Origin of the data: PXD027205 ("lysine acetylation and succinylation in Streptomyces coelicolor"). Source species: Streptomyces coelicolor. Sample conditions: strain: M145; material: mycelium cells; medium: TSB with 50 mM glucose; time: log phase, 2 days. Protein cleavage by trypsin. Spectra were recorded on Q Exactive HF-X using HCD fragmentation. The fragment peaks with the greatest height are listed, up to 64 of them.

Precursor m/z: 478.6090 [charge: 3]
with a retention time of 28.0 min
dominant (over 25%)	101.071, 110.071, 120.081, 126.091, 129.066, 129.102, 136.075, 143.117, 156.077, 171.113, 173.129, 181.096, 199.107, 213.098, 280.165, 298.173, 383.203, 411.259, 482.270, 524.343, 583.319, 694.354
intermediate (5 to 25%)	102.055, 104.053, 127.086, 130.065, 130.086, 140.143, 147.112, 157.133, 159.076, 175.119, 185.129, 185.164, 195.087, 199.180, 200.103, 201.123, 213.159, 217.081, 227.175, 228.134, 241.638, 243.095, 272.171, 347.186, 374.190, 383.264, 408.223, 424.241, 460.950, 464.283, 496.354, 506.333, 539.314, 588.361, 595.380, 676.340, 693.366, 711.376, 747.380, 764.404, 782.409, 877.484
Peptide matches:
1. GAPTVILAQTVK[+42.0106]GH 99%
Chemical formula: C64H108N18O19
Calculated mass: 1432.8038 Da
Precursor error: +0.9 ppm
Matched intensity: 75%
Neutral mass: 1432.805 Da
Peptide ends: one end was not made by the enzyme
Order not shown by the fragments: G1-A2, P3-I6
Peaks accounted for:
m/z 156.08: y1
m/z 213.10: y2
m/z 383.20: y3
m/z 482.27: y4
m/z 241.64: y4 2+
m/z 583.32: y5
m/z 711.38: y6
m/z 782.41: y7
m/z 129.07: b2
m/z 539.31: b6
m/z 195.09: y2-H2O
m/z 693.37: y6-H2O
m/z 694.35: y6-NH3
m/z 347.19: y6-H2O 2+
m/z 764.40: y7-H2O
m/z 877.48: y8-H2O
m/z 408.22: b5-H2O
m/z 101.07: a2
m/z 157.13: internal LA-CO
m/z 171.11: internal PT-CO
m/z 173.13: internal TV-CO
m/z 181.10: internal PT-H2O
m/z 185.13: internal LA
m/z 185.16: internal VI-CO
m/z 199.11: internal PT
m/z 199.18: internal IL-CO
m/z 200.10: internal AQ
m/z 201.12: internal TV
m/z 213.16: internal VI
m/z 227.18: internal IL
m/z 228.13: internal K[+42.0106]G
m/z 280.17: internal PTV-H2O
m/z 298.17: internal PTV
m/z 411.26: internal PTVI
m/z 524.34: internal PTVIL
m/z 595.38: internal PTVILA
m/z 110.07: immonium H
m/z 126.09: immonium K(ac)-NH3
m/z 143.12: immonium K(ac)